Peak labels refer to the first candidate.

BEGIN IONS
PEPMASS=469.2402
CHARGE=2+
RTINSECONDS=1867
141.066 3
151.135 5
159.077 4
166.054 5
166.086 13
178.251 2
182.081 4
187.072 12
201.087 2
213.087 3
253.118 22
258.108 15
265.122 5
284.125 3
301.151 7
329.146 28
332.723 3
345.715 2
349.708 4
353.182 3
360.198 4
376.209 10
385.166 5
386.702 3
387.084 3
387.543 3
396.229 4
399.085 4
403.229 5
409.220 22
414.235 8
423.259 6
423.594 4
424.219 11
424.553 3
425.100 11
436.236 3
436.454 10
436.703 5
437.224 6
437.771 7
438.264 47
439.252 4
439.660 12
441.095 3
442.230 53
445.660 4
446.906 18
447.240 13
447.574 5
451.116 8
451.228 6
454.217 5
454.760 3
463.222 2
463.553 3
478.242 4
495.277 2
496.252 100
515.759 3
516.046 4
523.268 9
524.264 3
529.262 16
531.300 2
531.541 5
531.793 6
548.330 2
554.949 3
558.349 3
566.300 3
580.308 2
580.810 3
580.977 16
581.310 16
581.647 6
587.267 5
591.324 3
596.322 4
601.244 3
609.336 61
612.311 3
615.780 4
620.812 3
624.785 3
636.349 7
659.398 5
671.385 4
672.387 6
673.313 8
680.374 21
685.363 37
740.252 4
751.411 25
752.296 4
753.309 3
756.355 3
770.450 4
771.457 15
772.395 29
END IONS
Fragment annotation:
  159.08 a2
  166.09 y1
  187.07 b2
  201.09 EA internal
  253.12 y2
  258.11 b3
  301.15 a4
  329.15 b4
  376.21 y7++
  386.70 b8++
  409.22 y3
  414.24 a5
  424.22 b5-H2O
  442.23 b5
  478.24 y4-H2O
  496.25 y4
  529.26 b6
  591.32 y5-H2O
  609.34 y5
  680.37 y6
  685.36 b7
  751.41 y7
  772.40 b8
Matches:
1) GEAAISRSF: 99%
PTMs: none; Elemental formula: C40H64N12O14; Theoretical neutral mass: 936.4665 Da; Error: -0.7 ppm; Intensity explained: 54%; Taxon: Homo sapiens

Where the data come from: The biological source of the sample is Homo sapiens. Sample details: material: CD34-enriched hematopoietic progenitor cells from mobilized blood; clinical group: benign (no hematological malignancy); extract: HLA class I peptides (W6/32 immunoaffinity); method: nano-LC-MS/MS, Orbitrap Fusion Lumos, CID, positive. Which protease was used? None; the peptides were measured undigested. Spectra were acquired by CID fragmentation.